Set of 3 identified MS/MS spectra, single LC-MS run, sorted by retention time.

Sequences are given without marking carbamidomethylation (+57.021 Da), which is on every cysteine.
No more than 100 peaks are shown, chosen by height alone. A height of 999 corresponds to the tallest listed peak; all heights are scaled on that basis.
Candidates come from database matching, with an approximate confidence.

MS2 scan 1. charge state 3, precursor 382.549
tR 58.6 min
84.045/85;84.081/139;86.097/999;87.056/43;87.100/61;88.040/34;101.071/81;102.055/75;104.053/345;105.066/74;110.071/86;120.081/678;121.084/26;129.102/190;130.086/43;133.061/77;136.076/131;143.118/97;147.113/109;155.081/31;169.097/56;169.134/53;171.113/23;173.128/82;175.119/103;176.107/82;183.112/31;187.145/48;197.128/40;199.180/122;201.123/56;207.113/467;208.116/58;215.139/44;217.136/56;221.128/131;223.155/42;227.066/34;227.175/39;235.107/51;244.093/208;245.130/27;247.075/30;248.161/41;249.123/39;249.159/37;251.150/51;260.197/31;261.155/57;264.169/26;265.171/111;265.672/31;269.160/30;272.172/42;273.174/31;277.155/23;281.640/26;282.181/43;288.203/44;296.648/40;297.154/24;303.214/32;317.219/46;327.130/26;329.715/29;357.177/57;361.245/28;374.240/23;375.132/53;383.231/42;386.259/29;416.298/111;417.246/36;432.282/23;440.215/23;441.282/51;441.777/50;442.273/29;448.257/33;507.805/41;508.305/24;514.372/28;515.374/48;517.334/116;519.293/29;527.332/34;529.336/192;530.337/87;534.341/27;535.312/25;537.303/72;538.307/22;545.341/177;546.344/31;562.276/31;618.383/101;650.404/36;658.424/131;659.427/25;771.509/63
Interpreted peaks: 147.113 is y1 +K, 303.214 is y2 +R, 416.298 is y3 +I, 545.341 is y4 +E, 658.424 is y5 +I, 329.715 is y5^2, 771.509 is y6 +L, 386.259 is y6^2, 507.805 is y8^2 +DQ, 247.075 is b2 +MD, 375.132 is b3 +Q, 129.102 is y1-18, 130.086 is y1-17, 527.332 is y4-18, 264.169 is y4-18^2, 441.282 is y7-18^2, 441.777 is y7-17^2, 357.177 is internal DQL, 84.045 is immonium E-18, 84.081 is immonium K-17, 86.097 is immonium L/I, 88.040 is immonium D, 101.071 is immonium Q, 102.055 is immonium E, 104.053 is immonium M, 87.100 is immonium L/I+i, 508.305 is y8^2+i, 546.344 is y4+i, 659.427 is y5+i
Putative peptide: MDQLIEIRK (confidence 99%)
Calculated monoisotopic mass: 1144.6274 Da; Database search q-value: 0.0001; Source protein: Acetyltransferase component of pyruvate dehydrogenase complex (NEMVEDRAFT_v1g227398, A7SQK2); Observed mass: 1144.625 Da; Order not fixed by the main ion series: none

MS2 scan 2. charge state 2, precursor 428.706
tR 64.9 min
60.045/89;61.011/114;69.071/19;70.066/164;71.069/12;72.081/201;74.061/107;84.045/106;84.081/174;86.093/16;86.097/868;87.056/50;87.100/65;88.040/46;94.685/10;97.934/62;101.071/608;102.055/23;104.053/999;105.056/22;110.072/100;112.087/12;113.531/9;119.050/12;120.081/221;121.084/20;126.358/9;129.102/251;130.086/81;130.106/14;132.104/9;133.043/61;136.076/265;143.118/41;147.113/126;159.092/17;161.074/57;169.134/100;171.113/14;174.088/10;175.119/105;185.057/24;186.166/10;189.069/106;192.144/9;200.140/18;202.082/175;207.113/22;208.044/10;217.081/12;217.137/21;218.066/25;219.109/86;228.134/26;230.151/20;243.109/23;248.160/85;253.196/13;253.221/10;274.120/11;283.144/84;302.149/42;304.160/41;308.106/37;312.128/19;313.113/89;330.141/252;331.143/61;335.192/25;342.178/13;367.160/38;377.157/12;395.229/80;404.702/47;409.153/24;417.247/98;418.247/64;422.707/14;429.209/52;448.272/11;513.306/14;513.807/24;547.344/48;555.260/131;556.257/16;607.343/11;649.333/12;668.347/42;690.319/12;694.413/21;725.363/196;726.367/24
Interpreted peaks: 147.113 is y1 +K, 248.160 is y2 +T, 395.229 is y3 +F, 555.260 is y4 +C, 668.347 is y5 +I, 725.363 is y6 +G, 189.069 is b2 +MG, 129.102 is y1-18, 130.086 is y1-17, 230.151 is y2-18, 161.074 is a2, 143.118 is internal GI-28, 171.113 is internal GI, 274.120 is internal IC, 308.106 is internal CF, 331.143 is internal GIC, 409.153 is internal CFT, 74.061 is immonium T, 84.081 is immonium K-17, 86.097 is immonium L/I, 104.053 is immonium M, 120.081 is immonium F, 133.043 is immonium C(cam), 87.100 is immonium L/I+i, 105.056 is immonium M+i, 121.084 is immonium F+i, 130.106 is y1-18+i, 726.367 is y6+i
Putative peptide: MGICFTK (confidence 99%)
Calculated monoisotopic mass: 855.3983 Da; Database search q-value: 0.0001; Source protein: Uncharacterized protein (NEMVEDRAFT_v1g222026, A7T405); Observed mass: 855.397 Da; Order not fixed by the main ion series: none

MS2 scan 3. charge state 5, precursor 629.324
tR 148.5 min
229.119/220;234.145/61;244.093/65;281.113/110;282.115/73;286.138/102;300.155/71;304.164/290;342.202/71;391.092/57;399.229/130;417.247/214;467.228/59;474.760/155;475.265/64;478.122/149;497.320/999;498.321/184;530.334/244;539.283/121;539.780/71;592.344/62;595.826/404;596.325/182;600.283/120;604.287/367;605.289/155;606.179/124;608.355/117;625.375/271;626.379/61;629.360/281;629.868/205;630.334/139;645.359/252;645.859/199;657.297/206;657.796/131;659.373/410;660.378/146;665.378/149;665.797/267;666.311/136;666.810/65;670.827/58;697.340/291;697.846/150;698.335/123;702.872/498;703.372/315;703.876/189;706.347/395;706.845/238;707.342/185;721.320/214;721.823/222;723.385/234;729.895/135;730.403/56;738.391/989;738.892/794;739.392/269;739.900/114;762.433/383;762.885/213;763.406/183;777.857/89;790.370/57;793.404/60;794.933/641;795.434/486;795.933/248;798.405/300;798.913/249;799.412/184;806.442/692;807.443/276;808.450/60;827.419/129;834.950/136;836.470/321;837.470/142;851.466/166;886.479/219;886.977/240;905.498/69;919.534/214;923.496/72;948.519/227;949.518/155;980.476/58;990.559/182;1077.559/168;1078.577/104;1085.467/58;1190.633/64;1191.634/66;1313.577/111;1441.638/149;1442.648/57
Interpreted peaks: 497.320 is y4, 625.375 is y5 +Q, 762.433 is y6 +H, 948.519 is y7 +W, 474.760 is y7^2, 1077.559 is y8 +E, 539.283 is y8^2, 1190.633 is y9 +L, 595.826 is y9^2, 645.359 is y10^2 +V, 702.872 is y11^2 +D, 738.391 is y12^2 +A, 794.933 is y13^2 +L, 851.466 is y14^2 +L, 229.119 is b2 +ID, 342.202 is b3 +I, 592.344 is b5 +LH, 723.385 is b6 +M, 836.470 is b7 +L, 923.496 is b8 +S, 1313.577 is b11 +CDD, 657.297 is b11^2, 1441.638 is b12 +Q, 721.320 is b12^2, 777.857 is b13^2 +L, 608.355 is y5-17, 905.498 is b8-18, 244.093 is internal DQ, 286.138 is internal ADV, 300.155 is internal LAD, 391.092 is internal CDD, 478.122 is internal SCDD, 475.265 is y7^2+i, 498.321 is y4+i, 539.780 is y8^2+i, 596.325 is y9^2+i, 626.379 is y5+i, 645.859 is y10^2+i, 657.796 is b11^2+i, 703.372 is y11^2+i, 703.876 is y11^2+2i, 721.823 is b12^2+i, 738.892 is y12^2+i, 739.392 is y12^2+2i, 739.900 is y12^2+3i, 795.434 is y13^2+i, 795.933 is y13^2+2i, 837.470 is b7+i, 949.518 is y7+i, 1191.634 is y9+i, 1442.648 is b12+i
Putative peptide: IDILHMLSCDDQLLADVLEWHQPPKR (confidence 99%)
Calculated monoisotopic mass: 3141.5740 Da; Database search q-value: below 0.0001; Source protein: NACHT domain-containing protein (NEMVEDRAFT_v1g94204, A7RUS0); Observed mass: 3141.584 Da; Order not fixed by the main ion series: I1-D2, L4-H5, C9-D11, P23-R26

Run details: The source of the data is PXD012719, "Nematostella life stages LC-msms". Sample organism: Nematostella vectensis. Digestion: trypsin. The instrument in this experiment was Q Exactive; ions were fragmented by HCD.